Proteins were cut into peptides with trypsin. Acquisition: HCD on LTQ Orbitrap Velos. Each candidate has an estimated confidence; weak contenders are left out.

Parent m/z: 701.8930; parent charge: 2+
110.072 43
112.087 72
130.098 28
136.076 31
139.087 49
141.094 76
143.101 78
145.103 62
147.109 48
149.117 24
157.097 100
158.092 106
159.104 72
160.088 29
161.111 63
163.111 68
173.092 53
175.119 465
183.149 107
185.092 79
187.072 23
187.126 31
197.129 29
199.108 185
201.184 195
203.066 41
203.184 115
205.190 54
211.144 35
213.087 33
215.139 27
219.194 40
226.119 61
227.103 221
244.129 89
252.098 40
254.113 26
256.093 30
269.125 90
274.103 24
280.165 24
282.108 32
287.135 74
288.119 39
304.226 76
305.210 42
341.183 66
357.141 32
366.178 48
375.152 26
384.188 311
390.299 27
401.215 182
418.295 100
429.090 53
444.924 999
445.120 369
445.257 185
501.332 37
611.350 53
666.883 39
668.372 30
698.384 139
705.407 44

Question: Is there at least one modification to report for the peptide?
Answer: Yes, the peptide has an iTRAQ 8-plex tag on the N-terminus.

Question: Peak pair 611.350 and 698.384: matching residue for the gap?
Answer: Gap 87.034: serine (S), residue mass 87.032.

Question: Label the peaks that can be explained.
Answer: 175.119 (y1 +R), 401.215 (y3 +PE), 611.350 (y5 +PI), 698.384 (y6 +S), 418.295 (b1 +[iTRAQ8plex]-L), 705.407 (b4 +TAD), 158.092 (y1-17), 287.135 (y2-17), 384.188 (y3-17), 341.183 (y6-17^2+), 501.332 (b2-18), 390.299 (a1), 256.093 (ADS-18 internal), 274.103 (ADS internal), 288.119 (TAD internal), 375.152 (TADS internal), 112.087 (imm R-17), 305.210 (whole tag)

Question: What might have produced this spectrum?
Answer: [iTRAQ8plex]-LTADSPIPER - 99%

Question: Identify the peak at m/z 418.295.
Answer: Peak m/z 418.295 -> b1: the first residue (L), charge 1+.

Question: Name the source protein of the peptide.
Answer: Exostosin glycosyltransferase 2 (Ext2, A0A0G2KAH7, Rattus norvegicus), residues 144 to 153.

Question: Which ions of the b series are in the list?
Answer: b1 and b4.